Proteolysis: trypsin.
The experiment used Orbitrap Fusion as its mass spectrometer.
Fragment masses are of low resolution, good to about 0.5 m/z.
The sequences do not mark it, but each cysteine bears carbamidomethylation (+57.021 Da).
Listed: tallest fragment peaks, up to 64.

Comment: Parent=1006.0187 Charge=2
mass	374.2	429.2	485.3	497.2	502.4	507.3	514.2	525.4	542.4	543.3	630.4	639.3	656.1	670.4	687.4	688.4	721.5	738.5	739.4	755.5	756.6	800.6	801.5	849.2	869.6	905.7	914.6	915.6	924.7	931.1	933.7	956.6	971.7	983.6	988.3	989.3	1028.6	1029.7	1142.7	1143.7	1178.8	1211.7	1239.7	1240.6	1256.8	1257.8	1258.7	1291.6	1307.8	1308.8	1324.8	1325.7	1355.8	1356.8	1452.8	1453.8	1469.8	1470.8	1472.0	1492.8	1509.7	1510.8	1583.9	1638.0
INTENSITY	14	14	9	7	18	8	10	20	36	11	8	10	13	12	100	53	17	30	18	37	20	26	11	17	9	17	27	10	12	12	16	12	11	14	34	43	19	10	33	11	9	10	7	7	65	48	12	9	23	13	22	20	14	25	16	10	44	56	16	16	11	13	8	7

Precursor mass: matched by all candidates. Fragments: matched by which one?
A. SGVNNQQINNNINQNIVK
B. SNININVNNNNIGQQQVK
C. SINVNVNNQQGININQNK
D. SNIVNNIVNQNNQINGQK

B
Counting the matched b and y ions gives 1 for A, 23 for B, 4 for C and 9 for D.

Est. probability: 99%
Annotation:
y3	374.2
y4	502.4
y5	630.4
y6	687.4
y7	800.6
y8	914.6
y9	1028.6
y10	1142.7
y11	1256.8
y12	1355.8
y13	1469.8
y15 2+	849.2
y16 2+	905.7
b4	429.2
b5	542.4
b7	755.5
b8	869.6
b9	983.6
b11	1211.7
b12	1324.8
b14	1509.7
b15	1638.0
y4-NH3	485.3
y6-NH3	670.4
y11-NH3	1239.7
b5-NH3	525.4
b6-NH3	639.3
b7-NH3	738.5
b12-NH3	1307.8
b14-NH3	1492.8
b5 M+1	543.3
y6 M+1	688.4
b7-NH3 M+1	739.4
b7 M+1	756.6
y7 M+1	801.5
y8 M+1	915.6
y9 M+1	1029.7
y10 M+1	1143.7
y11-NH3 M+1	1240.6
y11 M+1	1257.8
b12-NH3 M+1	1308.8
b12 M+1	1325.7
b14 M+1	1510.8